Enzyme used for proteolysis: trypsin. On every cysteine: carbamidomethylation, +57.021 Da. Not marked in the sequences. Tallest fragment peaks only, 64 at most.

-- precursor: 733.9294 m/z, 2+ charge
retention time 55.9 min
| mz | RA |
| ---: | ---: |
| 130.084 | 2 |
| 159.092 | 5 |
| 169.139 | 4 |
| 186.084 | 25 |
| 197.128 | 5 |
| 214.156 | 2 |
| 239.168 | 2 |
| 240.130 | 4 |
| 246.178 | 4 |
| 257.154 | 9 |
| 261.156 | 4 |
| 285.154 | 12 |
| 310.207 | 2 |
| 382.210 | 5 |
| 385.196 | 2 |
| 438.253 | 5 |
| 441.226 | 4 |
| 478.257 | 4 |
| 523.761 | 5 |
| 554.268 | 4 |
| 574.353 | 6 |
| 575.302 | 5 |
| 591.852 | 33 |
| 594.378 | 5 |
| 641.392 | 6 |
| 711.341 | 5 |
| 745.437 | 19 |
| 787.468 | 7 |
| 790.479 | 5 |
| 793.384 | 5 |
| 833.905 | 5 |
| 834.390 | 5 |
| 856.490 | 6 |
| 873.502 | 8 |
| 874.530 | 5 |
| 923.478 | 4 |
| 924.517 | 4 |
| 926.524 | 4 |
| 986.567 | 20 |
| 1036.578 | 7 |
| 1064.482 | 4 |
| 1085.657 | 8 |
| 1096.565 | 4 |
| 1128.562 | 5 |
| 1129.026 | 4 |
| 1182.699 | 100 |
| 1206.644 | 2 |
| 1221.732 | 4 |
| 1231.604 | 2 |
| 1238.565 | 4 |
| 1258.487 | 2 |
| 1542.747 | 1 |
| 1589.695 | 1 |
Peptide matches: {"ANVPVLQGLSLEVK": 0.99}
Modifications: none | Elemental formula: C66H115N17O20 | Monoisotopic mass: 1465.8504 Da | Error: -4.2 ppm | Intensity explained: 67% | Cleavages seen: 7 of 13 | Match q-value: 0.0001 | Order not fixed by the main ion series: A1-N2, G8-E12, V13-K14
Marked peaks:
246.18 → y2
745.44 → y7
873.50 → y8
986.57 → y9
1085.66 → y10
1182.70 → y11
591.85 → y11++
641.39 → y12++
186.08 → b2
285.15 → b3
382.21 → b4
594.38 → b6
130.08 → y1-NH3
856.49 → y8-NH3
874.53 → b9-H2O
257.15 → a3
197.13 → int VP
310.21 → int PVL